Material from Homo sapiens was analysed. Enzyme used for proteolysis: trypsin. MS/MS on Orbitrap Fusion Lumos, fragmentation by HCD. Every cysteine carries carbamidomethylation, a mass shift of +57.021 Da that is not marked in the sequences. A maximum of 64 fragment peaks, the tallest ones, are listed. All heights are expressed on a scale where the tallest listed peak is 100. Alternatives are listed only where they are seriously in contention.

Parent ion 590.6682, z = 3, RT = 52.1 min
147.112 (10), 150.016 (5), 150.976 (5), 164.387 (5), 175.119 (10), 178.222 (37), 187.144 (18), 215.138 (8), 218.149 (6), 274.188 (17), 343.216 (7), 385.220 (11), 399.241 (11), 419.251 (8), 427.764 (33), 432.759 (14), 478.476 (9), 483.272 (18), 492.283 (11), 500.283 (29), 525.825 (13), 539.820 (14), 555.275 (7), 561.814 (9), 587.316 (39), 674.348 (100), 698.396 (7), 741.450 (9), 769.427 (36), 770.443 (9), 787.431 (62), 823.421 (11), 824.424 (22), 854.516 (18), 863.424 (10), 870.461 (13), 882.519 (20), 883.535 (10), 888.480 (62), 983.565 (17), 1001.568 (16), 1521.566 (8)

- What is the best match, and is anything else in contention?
  RIEK[GG]GALTLSSPEVR - almost certain, 99%

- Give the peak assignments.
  {"y1": 175.12, "int. LT-CO": 187.14, "int. LT": 215.14, "y2": 274.19, "b6^2": 385.22, "b7-H2O^2": 432.76, "b8^2": 492.28, "y4": 500.28, "b9-H2O^2": 539.82, "y5": 587.32, "y6": 674.35, "b5": 698.40, "b6": 769.43, "y7": 787.43, "a7": 854.52, "b7": 882.52, "y8": 888.48, "b8": 983.57, "y9": 1001.57}

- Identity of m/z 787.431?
  The peak at m/z 787.431 comes from y7, that is, the last 7 residues (LSSPEVR), charge 1+.